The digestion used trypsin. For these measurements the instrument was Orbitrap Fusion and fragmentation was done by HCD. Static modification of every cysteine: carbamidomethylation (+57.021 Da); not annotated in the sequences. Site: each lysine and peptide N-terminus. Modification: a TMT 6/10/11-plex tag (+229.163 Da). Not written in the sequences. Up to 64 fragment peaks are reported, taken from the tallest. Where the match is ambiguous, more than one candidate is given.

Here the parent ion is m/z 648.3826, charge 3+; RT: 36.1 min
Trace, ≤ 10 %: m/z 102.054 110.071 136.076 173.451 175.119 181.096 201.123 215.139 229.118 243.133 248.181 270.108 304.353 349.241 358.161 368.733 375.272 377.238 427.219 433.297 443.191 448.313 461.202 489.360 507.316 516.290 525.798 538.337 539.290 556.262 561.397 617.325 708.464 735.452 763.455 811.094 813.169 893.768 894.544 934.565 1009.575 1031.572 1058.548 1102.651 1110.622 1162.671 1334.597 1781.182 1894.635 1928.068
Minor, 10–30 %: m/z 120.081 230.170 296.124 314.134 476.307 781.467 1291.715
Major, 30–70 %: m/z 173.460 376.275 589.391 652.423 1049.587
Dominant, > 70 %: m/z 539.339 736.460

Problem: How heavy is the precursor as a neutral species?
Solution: 1942.126 Da, the result of (m/z minus 1.00728) times 3.

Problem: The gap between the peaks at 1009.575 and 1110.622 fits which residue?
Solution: For a gap of 101.047, the match is threonine (T), with residue mass 101.048.

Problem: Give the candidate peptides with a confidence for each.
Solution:
1. FVIFPTDLEIYK - 0.99

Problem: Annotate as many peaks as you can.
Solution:
376.28 y1
539.34 y2
652.42 y3
781.47 y4
894.54 y5
1009.58 y6
1110.62 y7
377.24 b1
476.31 b2
589.39 b3
736.46 b4
934.57 b6
1049.59 b7
1162.67 b8
1291.72 b9
763.46 y4-H2O
1031.57 b7-H2O
349.24 a1
448.31 a2
561.40 a3
708.46 a4
201.12 int DL-CO
215.14 int LE-CO
229.12 int DL
243.13 int LE
296.12 int PTD-H2O
314.13 int PTD
358.16 int DLE
427.22 int PTDL
461.20 int FPTD
556.26 int PTDLE
102.05 Imm-E
120.08 Imm-F
136.08 Imm-Y
230.17 whole tag

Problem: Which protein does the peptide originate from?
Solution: Protein mono-ADP-ribosyltransferase PARP9 (PARP9, Q8IXQ6), residues 466 to 477.